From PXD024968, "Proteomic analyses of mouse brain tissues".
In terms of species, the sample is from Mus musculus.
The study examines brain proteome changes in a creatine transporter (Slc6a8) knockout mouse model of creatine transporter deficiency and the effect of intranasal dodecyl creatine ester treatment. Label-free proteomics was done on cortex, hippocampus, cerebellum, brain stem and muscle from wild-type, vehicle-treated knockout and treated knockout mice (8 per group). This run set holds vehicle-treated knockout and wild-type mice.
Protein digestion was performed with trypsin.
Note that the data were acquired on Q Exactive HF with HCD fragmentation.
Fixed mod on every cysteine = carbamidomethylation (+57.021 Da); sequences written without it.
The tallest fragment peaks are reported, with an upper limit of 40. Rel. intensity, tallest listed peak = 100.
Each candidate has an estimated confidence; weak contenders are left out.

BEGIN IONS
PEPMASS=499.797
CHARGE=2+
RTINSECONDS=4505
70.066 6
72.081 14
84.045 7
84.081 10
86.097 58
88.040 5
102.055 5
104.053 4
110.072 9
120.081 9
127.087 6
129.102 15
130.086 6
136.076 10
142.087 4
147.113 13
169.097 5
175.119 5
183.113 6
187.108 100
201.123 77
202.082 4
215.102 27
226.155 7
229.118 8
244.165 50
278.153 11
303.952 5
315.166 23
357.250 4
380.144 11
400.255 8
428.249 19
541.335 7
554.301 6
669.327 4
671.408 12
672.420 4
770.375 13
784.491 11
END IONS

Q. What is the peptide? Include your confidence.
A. DVLSNLIPK, 99%

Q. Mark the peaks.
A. 147.113: y1, 244.165: y2, 357.250: y3, 671.408: y6, 784.491: y7, 215.102: b2, 129.102: y1-18, 130.086: y1-17, 226.155: y2-18, 88.040: a1, 187.108: a2, 183.113: LS-18 internal, 201.123: LS internal, 202.082: SN internal, 315.166: LSN internal, 428.249: LSNL internal, 70.066: imm. P, 72.081: imm. V, 84.081: imm. K-17, 86.097: imm. L/I